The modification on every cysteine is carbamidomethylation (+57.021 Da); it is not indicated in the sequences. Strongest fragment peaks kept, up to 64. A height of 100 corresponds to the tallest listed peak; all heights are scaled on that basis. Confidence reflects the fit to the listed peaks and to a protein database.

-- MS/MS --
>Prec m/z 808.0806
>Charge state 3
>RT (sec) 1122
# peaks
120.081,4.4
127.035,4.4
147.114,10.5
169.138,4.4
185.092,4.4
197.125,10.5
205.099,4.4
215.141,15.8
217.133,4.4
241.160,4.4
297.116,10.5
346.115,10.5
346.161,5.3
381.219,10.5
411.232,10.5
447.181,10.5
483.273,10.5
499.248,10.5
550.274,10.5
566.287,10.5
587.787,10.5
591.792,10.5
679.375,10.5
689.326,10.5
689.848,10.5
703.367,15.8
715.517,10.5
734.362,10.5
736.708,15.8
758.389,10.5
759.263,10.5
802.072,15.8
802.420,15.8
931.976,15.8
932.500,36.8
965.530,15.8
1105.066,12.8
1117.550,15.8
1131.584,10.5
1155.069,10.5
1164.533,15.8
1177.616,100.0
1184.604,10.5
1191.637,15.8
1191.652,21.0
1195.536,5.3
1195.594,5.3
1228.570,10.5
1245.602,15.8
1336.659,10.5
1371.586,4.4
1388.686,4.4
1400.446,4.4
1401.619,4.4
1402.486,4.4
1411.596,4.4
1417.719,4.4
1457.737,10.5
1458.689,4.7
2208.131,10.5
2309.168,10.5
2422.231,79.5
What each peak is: 120.081 (imm F), 197.125 (b2-H2O), 215.141 (b2), 411.232 (int PAKN), 483.273 (y8²⁺), 499.248 (int PDTGK), 550.274 (b10-H2O²⁺), 566.287 (y4), 679.375 (y5), 802.072 (precursor-H2O³⁺), 802.420 (precursor-NH3³⁺), 931.976 (y16²⁺), 965.530 (y8), 1117.550 (b10), 1155.069 (y20²⁺), 1177.616 (y10), 1228.570 (b11-NH3), 1245.602 (b11), 2208.131 (y19), 2309.168 (y20), 2422.231 (precursor)
Peptide: ITTEDPAKNFQPDTGKIEVYR (90%)
PTMs: none
Precursor mass error: +1.0 ppm
Share of listed intensity explained: 51%
Bond coverage: 8 of 20
Neutral mass: 2421.220 Da

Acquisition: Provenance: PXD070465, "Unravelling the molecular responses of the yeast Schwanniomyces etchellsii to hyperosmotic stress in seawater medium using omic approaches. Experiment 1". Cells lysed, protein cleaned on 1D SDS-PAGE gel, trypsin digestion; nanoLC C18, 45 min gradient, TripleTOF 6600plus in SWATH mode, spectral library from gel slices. The sample: organism: Schwanniomyces etchellsii; strain: CECT 11406; material: yeast cells. The peptides come from proteins digested with trypsin. Recorded on TripleTOF 6600+.